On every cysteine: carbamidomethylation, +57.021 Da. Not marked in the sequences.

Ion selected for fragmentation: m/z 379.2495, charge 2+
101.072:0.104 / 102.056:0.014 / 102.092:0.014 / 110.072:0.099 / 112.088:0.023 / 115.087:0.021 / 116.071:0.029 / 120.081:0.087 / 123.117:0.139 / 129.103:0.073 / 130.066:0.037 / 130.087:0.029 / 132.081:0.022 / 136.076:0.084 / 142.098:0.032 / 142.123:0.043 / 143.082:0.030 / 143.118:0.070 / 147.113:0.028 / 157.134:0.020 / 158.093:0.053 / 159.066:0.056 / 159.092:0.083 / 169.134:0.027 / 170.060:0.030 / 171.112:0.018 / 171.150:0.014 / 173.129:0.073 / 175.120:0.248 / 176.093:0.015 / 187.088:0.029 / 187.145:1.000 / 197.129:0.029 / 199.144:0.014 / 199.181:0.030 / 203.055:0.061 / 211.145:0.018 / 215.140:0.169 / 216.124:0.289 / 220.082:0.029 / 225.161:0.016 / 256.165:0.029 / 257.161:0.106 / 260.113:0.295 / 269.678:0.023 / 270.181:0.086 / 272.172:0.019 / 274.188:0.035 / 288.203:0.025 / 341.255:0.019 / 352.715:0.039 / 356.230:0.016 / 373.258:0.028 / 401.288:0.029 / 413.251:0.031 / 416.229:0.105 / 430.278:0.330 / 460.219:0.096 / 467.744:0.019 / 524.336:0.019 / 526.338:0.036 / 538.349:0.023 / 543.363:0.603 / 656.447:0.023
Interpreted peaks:
- 112.088: imm. R-NH3
- 143.118: internal LG-CO
- 158.093: y1-NH3
- 171.112: internal LG
- 171.150: internal VV-CO
- 175.120: y1
- 187.145: a2
- 197.129: b2-H2O
- 199.144: internal VV
- 215.140: b2
- 256.165: internal GVV
- 257.161: y2-NH3
- 270.181: internal LGV
- 274.188: y2
- 356.230: y3-NH3
- 373.258: y3
- 413.251: y4-NH3
- 430.278: y4
- 526.338: y5-NH3
- 543.363: y5
- 656.447: y6
Top hit: TLLGVVR
Confidence: near certain
PTMs: none
Mass error: -1.7 ppm
Share of listed intensity explained: 56%
Bonds covered: 6 of 6
Protein: DNA replication licensing factor MCM7 (MCM7, Q7SD07)
Protein's organism: Neurospora crassa

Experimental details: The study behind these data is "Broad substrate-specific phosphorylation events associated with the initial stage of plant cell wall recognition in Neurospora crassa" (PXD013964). Sample: Neurospora crassa. The sample: strain: FGSC 2489; genotype: wild type; medium: Vogel's salts, pre-grown on 2% sucrose; treatment: cellobiose; dose: 0.5%; time: 2 minute. Proteins were subjected to digestion with trypsin. MS/MS acquired on Q Exactive.